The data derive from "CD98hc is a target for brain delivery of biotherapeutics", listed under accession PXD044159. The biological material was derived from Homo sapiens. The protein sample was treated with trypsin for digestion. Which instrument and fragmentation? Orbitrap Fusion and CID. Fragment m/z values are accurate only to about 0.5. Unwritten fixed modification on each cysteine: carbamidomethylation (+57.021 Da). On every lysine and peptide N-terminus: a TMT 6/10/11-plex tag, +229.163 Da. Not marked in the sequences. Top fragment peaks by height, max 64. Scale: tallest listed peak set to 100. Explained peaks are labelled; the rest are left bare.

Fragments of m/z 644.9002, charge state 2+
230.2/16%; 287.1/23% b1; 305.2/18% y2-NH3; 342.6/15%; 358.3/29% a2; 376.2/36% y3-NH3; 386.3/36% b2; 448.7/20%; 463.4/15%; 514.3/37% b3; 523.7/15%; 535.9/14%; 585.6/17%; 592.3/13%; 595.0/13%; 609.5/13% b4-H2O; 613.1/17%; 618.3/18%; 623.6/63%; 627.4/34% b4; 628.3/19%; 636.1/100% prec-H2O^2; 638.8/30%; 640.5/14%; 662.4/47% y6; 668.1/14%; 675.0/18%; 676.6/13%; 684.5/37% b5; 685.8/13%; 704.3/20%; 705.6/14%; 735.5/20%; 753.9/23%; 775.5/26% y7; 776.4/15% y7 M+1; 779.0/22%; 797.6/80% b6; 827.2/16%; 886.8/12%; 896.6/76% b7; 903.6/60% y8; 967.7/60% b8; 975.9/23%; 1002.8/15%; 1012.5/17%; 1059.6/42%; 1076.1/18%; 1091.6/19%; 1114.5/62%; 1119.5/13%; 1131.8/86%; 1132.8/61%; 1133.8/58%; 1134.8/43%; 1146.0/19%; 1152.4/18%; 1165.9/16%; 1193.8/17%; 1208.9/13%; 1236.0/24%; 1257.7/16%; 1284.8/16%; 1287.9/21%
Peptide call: GVQLGLVAFR
Conf.: 99%
Modifications: only the fixed ones | Formula: C57[13C]4H102N15[15N]O14 | Theoretical neutral mass: 1287.7866 Da | Precursor error: -0.6 ppm | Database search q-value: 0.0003 | Protein: Mitochondrial chaperone BCS1 (BCS1L, Q9Y276) | Protein positions: 35-44